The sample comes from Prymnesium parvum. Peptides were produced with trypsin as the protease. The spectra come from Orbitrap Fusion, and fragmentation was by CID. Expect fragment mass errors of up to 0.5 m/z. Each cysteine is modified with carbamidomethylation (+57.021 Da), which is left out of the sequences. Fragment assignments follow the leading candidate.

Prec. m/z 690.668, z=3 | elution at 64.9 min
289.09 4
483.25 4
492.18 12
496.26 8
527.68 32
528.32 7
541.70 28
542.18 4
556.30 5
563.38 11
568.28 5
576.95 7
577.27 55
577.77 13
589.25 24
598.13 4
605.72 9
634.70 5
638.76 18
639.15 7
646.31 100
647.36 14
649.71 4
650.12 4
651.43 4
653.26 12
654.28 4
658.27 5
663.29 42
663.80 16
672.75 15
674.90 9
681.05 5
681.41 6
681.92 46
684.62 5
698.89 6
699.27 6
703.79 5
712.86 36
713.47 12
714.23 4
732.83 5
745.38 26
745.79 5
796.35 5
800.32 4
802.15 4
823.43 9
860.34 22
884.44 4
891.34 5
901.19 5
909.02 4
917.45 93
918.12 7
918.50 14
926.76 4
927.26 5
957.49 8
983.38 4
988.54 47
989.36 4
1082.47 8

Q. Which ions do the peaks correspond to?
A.
289.09 y3 +AAK
589.25 y6 +NDA
646.31 y7 +G
745.38 y8 +V
860.34 y9 +D
917.45 y10 +G
988.54 y11 +A
909.02 y18^2
957.49 y19^2 +P
638.76 y19^3
983.38 b9
492.18 b9^2
1082.47 b10 +V
541.70 b10^2
577.27 b11^2 +A
605.72 b12^2 +G
663.29 b13^2 +D
712.86 b14^2 +V
563.38 b6-H2O
823.43 b8 or y16^2
647.36 y7+i
989.36 y11+i

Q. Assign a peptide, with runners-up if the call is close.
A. VGPGNRLECVAGDVGNDAAAK - near certain, 99%